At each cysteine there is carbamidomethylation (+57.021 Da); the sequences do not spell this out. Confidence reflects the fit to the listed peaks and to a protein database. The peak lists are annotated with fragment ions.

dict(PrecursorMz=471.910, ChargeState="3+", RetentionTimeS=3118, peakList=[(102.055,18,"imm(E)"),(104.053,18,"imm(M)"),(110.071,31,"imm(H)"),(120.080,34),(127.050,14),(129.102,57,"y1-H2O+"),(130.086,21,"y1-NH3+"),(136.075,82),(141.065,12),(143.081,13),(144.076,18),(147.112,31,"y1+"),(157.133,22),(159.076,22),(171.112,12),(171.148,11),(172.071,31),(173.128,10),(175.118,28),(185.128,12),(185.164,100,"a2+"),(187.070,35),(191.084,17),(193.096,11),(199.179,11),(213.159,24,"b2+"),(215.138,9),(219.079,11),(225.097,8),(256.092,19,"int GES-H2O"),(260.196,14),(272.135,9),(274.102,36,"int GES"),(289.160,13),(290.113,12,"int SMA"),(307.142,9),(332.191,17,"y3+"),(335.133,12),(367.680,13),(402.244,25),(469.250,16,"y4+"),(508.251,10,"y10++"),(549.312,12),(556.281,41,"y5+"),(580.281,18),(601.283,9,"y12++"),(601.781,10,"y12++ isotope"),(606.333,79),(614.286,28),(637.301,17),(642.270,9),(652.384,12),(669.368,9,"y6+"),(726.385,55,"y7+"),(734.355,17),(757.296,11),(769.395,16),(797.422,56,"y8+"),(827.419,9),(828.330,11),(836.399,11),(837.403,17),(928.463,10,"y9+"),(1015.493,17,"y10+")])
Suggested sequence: VLGESMAGISHNAK
ID confidence: 99%
PTMs: none
Elemental formula: C59H100N18O20S
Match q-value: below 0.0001
From protein: Talin 1 (TLN1, A0A671YKR0)
Likely co-fragmented peptide: NGYGFINR, charge 2, m/z 470.74; its peaks: 172.071 is b2+ | 175.118 is y1+ | 289.160 is y2+ | 335.133 is b3+ | 402.244 is y3+ | 549.312 is y4+ | 606.333 is y5+ | 769.395 is y6+

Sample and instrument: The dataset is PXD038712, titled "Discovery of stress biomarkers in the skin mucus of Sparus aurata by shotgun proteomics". Taxonomy: Sparus aurata. The proteins underwent trypsin digestion. Acquisition was done on Q Exactive.